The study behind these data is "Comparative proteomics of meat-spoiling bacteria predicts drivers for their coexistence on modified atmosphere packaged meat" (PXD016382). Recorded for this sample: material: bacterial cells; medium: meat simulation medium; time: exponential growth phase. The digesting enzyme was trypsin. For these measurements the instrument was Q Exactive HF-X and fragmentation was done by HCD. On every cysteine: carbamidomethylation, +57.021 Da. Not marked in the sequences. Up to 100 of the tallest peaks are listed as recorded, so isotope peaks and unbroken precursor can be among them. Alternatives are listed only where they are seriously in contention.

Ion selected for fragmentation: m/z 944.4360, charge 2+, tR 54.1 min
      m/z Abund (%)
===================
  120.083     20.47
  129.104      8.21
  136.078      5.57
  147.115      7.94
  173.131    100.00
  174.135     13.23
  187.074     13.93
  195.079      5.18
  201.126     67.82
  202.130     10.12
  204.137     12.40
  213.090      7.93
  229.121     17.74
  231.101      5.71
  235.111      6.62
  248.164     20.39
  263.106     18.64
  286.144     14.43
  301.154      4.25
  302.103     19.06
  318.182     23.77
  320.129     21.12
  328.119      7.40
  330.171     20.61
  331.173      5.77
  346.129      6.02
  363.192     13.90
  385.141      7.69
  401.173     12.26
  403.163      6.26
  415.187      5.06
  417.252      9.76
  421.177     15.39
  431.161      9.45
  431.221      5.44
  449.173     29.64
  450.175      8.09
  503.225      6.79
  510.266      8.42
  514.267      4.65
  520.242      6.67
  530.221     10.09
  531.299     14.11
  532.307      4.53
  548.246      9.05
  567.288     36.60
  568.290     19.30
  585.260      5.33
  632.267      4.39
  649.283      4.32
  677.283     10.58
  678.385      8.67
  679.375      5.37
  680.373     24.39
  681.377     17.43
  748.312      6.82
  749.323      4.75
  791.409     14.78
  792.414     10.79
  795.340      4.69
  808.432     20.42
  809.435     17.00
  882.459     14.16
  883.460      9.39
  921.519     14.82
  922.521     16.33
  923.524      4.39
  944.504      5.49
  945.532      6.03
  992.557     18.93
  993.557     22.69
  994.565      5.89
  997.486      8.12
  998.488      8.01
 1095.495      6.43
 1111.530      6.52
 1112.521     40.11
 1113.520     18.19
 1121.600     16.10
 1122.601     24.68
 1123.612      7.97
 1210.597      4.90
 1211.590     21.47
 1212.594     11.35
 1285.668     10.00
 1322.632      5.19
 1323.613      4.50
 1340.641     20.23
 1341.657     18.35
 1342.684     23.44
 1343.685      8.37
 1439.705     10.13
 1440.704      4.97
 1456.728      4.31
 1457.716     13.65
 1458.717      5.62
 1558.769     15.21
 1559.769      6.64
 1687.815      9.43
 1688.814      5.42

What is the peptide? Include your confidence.
#1 FDGEVEVN[Deamidated]DGFFNVNGK: 0.98

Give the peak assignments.
* 120.083 = Imm-F
* 129.104 = y1-H2O
* 147.115 = y1
* 204.137 = y2
* 235.111 = a2
* 263.106 = b2
* 286.144 = internal GEV
* 301.154 = y3-NH3
* 302.103 = internal DGE
* 318.182 = y3
* 320.129 = b3
* 401.173 = internal DGEV
* 415.187 = internal GEVE
* 417.252 = y4
* 421.177 = a4
* 431.161 = b4-H2O
* 449.173 = b4
* 450.175 = b4 13C
* 514.267 = y5-NH3
* 531.299 = y5
* 532.307 = y5 13C
* 548.246 = b5
* 677.283 = b6
* 882.459 = y8
* 883.460 = y8 13C
* 997.486 = y9
* 998.488 = y9 13C
* 1095.495 = y10-NH3
* 1112.521 = y10
* 1113.520 = y10 13C
* 1211.590 = y11
* 1212.594 = y11 13C
* 1322.632 = y12-H2O
* 1323.613 = y12-NH3
* 1340.641 = y12
* 1439.705 = y13
* 1440.704 = y13 13C

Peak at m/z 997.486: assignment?
m/z 997.486: y9, the last 9 residues (DGFFNVNGK), charge 1+.

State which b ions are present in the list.
b2, b3, b4, b5 and b6.